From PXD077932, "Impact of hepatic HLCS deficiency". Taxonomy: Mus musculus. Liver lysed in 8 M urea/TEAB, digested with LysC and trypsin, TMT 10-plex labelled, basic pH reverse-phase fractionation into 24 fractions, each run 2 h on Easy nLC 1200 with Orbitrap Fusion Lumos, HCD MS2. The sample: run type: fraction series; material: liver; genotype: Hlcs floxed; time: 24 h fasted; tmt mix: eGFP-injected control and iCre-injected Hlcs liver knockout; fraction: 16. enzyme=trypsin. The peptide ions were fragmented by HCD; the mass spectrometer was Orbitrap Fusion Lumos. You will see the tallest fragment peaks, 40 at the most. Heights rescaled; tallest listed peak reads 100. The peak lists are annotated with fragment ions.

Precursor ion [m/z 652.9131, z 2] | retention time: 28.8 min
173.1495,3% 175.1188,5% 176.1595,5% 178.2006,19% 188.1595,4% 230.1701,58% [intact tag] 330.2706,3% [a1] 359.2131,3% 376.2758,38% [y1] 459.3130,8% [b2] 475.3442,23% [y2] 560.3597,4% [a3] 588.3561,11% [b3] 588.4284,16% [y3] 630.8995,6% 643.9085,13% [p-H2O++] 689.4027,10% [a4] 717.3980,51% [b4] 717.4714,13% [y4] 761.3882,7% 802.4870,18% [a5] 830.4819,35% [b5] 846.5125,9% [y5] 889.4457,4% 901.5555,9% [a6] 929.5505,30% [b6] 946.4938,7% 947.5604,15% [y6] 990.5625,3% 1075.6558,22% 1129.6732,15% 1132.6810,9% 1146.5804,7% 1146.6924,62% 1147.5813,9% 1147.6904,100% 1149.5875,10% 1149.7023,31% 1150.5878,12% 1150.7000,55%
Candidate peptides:
  K(+229.16)TEEIVK(+229.16) - likely
  (+229.16)-KTEEIVK(+229.16) - long shot
Protein's organism: Mus musculus | Precursor neutral mass: 1303.812 Da